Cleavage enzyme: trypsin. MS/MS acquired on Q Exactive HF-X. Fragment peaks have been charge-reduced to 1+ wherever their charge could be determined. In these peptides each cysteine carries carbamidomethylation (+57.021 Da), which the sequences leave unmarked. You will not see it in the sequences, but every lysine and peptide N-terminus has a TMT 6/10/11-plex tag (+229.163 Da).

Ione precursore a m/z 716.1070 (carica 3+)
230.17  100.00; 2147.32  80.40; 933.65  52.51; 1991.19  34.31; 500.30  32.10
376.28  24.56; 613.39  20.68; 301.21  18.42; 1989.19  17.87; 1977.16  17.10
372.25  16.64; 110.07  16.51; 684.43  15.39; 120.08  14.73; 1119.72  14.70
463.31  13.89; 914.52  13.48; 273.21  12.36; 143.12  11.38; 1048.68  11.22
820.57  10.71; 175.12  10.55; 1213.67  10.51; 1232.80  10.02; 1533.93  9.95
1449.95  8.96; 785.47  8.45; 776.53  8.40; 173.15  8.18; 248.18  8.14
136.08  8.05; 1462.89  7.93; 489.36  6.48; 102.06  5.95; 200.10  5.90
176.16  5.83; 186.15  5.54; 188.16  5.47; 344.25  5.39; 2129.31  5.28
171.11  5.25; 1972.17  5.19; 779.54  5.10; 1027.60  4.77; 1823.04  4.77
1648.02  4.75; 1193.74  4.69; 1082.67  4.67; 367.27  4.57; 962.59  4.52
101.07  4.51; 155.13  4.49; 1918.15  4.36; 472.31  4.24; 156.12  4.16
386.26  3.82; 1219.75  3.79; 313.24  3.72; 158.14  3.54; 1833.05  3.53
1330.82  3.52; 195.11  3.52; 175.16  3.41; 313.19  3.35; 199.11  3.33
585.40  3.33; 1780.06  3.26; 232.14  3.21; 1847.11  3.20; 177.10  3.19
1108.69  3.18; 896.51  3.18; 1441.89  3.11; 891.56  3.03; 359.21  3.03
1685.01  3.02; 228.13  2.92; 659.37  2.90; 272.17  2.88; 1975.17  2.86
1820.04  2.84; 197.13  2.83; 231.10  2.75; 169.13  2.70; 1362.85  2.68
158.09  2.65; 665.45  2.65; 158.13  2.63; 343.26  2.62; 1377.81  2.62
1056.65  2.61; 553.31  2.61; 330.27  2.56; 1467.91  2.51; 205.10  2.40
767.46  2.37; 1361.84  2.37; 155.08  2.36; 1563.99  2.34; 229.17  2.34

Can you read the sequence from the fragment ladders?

Neutral mass 2145.299 Da (precursor m/z 716.1070, 3+).

y ions in order from the C-terminus, measured from water plus a proton (19.018):
y1 376.28: +357.26 = K(+229.16)
y2 463.31: +87.03 = S
y3 820.57: +357.26 = K(+229.16)
y4 933.65: +113.08 = L/I
y5 1048.68: +115.03 = D
y6 1119.72: +71.04 = A
y7 1232.80: +113.08 = L/I
y8 1361.84: +129.04 = E
y9 1462.89: +101.05 = T
y10 1533.93: +71.04 = A
What is left from the last y ion to MH+: 612.38 = residues left unassigned

Beginning at a proton (1.007), read the b ions from the N-terminus:
b1 301.21: +300.20 = A with the terminal +229.16
b2 372.25: +71.04 = A
b3 500.30: +128.05 = Q
b4 613.39: +113.09 = L/I
b5 684.43: +71.04 = A
b6 785.47: +101.04 = T
b7 914.52: +129.05 = E
b8 1027.60: +113.08 = L/I
b? 1213.67: +186.07 = a gap that fits W, or A + D, or E + G (order open)

The peptide AAQLATEIADIKSK is the match, with a theoretical mass of 2145.298 Da. Note that the steps do not separate L from I.

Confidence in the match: 99%
Ion assignments: {"230.17": "intact tag", "933.65": "y4", "500.30": "b3", "376.28": "y1", "613.39": "b4", "301.21": "b1", "372.25": "b2", "684.43": "b5", "1119.72": "y6", "463.31": "y2", "914.52": "b7", "273.21": "a1", "1048.68": "y5", "820.57": "y3", "1213.67": "b10", "1232.80": "y7", "1533.93": "y10", "785.47": "b6", "1462.89": "y9", "102.06": "imm(E)", "344.25": "a2", "1027.60": "b8", "101.07": "imm(Q)", "472.31": "a3", "313.19": "internal-AQL", "585.40": "a4", "896.51": "b7-H2O", "1362.85": "y8 isotope", "767.46": "y10 2+", "1361.84": "y8"}